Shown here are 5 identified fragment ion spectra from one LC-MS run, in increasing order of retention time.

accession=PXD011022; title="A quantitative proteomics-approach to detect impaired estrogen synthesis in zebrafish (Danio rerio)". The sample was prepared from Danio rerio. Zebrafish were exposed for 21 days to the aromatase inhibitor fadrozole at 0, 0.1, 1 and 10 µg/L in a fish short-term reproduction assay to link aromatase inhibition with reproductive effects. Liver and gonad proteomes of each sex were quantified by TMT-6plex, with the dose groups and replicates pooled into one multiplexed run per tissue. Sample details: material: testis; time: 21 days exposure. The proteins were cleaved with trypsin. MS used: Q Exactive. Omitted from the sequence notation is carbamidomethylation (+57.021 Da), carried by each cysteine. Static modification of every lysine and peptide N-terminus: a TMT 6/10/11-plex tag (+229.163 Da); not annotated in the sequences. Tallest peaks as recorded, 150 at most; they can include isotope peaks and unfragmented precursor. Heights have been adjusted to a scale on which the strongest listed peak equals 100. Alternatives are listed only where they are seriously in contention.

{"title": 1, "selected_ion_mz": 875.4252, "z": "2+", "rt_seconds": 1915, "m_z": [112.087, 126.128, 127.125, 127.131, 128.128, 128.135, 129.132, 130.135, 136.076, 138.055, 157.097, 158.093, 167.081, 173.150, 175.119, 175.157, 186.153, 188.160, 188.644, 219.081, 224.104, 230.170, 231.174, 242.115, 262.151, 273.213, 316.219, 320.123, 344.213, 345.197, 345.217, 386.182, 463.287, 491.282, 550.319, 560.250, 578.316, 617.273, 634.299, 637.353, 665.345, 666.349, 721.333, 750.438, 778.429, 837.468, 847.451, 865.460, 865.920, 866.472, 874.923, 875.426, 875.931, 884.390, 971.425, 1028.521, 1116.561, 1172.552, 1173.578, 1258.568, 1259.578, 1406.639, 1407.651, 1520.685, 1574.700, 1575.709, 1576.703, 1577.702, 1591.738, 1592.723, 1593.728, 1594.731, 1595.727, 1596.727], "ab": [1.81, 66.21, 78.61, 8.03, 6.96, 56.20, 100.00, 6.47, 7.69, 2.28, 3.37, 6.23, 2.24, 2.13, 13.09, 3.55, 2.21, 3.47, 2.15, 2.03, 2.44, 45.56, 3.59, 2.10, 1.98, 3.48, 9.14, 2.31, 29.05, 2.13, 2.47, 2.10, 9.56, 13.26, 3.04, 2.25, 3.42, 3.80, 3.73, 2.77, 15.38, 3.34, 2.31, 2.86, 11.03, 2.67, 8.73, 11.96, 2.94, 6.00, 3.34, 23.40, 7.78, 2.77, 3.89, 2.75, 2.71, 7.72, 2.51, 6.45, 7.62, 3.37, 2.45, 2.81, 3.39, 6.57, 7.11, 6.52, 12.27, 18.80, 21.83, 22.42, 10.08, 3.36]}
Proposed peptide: NFSSLSYSGPSMSR at M+1 (almost certain)
Calculated mass: 1747.8402 Da
Bond coverage: 10 of 13
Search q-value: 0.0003
From protein: Keratin, type II cytoskeletal 8 (krt8, Q6NWF6)
Measured neutral mass: 1748.836 Da (M+1 peak)
Peak labels: 112.087: imm(R-NH3) | 126.128: reporter ion | 127.125: reporter ion | 127.131: reporter ion | 128.128: reporter ion | 128.135: reporter ion | 129.132: reporter ion | 130.135: reporter ion | 136.076: imm(Y) | 158.093: y1-NH3 | 175.119: y1 | 219.081: internal SM | 224.104: internal SGP-H2O | 230.170: tag ion | 231.174: tag ion isotope | 242.115: internal SGP | 262.151: y2 | 316.219: a1 | 344.213: b1 | 345.217: b1 isotope | 463.287: a2 | 491.282: b2 | 550.319: a3 | 560.250: y5-NH3 | 578.316: b3 | 617.273: y6-NH3 | 634.299: y6 | 637.353: a4 | 665.345: b4 | 666.349: b4 isotope | 721.333: y7 | 750.438: a5 | 778.429: b5 | 837.468: a6 | 847.451: b6-H2O | 865.460: b6 | 865.920: parent-H2O++ | 874.923: parent++ | 875.426: parent++ isotope | 875.931: parent++ 2nd isotope | 884.390: y8 | 971.425: y9 | 1028.521: b7 | 1258.568: y12 | 1259.578: y12 isotope

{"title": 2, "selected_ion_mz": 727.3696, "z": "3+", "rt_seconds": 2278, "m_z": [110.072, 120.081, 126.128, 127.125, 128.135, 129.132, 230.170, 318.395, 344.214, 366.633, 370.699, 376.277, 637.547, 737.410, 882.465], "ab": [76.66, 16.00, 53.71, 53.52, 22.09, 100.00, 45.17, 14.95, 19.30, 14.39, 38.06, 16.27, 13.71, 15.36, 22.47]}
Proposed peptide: NPGNQAAFEHFETMK at M+1 (highly likely)
Calculated mass: 2178.0934 Da
Bond coverage: 4 of 14
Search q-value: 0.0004
From protein: Vinculin (vclb, A0A0S2I7K2)
Measured neutral mass: 2179.087 Da (M+1 peak)
Peak labels: 110.072: imm(H) | 120.081: imm(F) | 126.128: reporter ion | 127.125: reporter ion | 128.135: reporter ion | 129.132: reporter ion | 230.170: tag ion | 344.214: b1 | 376.277: y1 | 737.410: y4 | 882.465: b7

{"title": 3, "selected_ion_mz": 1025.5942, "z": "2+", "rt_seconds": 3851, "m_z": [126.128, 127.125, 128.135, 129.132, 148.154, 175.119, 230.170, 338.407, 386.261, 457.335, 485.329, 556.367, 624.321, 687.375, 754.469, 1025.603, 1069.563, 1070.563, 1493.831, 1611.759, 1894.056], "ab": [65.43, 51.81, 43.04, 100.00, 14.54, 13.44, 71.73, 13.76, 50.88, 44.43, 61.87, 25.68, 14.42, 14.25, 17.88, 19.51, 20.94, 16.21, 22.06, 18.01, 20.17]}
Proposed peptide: VGVAPTLLPGVESLPAGSR at M+1 (highly likely)
Calculated mass: 2048.1833 Da
Bond coverage: 7 of 18
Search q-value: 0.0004
From protein: 2',3'-cyclic-nucleotide 3'-phosphodiesterase (cnp, A0AC58J1L0)
Measured neutral mass: 2049.174 Da (M+1 peak)
Peak labels: 126.128: reporter ion | 127.125: reporter ion | 128.135: reporter ion | 129.132: reporter ion | 175.119: y1 | 230.170: tag ion | 386.261: b2 | 457.335: a3 | 485.329: b3 | 556.367: b4 | 687.375: y7 | 754.469: b6 | 1069.563: y11 | 1070.563: y11 isotope | 1493.831: y15

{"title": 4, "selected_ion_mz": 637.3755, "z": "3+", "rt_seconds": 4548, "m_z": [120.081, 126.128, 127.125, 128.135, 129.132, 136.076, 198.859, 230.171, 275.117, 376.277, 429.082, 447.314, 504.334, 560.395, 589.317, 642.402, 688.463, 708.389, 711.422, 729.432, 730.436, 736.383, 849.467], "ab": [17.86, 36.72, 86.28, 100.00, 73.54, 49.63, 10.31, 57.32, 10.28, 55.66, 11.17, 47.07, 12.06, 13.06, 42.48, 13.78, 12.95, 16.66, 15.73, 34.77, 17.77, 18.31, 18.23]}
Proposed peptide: STGNFLTLSQAIAK at M+1 (highly likely)
Calculated mass: 1908.1086 Da
Bond coverage: 6 of 13
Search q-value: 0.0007
From protein: Leucine--tRNA ligase, cytoplasmic (lars1b, A0AC58IBG7)
Measured neutral mass: 1909.105 Da (M+1 peak)
Peak labels: 120.081: imm(F) | 126.128: reporter ion | 127.125: reporter ion | 128.135: reporter ion | 129.132: reporter ion | 230.171: tag ion | 376.277: y1 | 447.314: y2 | 560.395: y3 | 589.317: b4 | 708.389: a5 | 736.383: b5 | 849.467: b6

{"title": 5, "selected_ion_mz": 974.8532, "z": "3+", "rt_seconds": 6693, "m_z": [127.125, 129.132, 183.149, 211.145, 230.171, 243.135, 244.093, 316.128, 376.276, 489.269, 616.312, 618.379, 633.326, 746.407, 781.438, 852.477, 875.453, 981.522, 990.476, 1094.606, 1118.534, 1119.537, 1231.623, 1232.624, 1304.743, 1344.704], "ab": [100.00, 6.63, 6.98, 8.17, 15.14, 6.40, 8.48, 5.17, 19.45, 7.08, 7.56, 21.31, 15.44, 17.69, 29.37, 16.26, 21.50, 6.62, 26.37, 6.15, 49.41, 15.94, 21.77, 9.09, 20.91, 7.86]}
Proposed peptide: MQGSLEDQIIAANP[Oxidation]LLEAYGNAK at M+2 (almost certain)
Calculated mass: 2919.5418 Da
Bond coverage: 14 of 22
Measured neutral mass: 2921.538 Da (M+2 peak)
Peak labels: 127.125: reporter ion | 129.132: reporter ion | 230.171: tag ion | 243.135: internal LE | 244.093: internal DQ | 376.276: y1 | 489.269: b2 | 618.379: y4 | 633.326: b4 | 746.407: b5 | 781.438: y5 | 852.477: y6 | 875.453: b6 | 981.522: y7 | 990.476: b7 | 1094.606: y8 | 1118.534: b8 | 1119.537: b8 isotope | 1231.623: b9 | 1232.624: b9 isotope | 1344.704: b10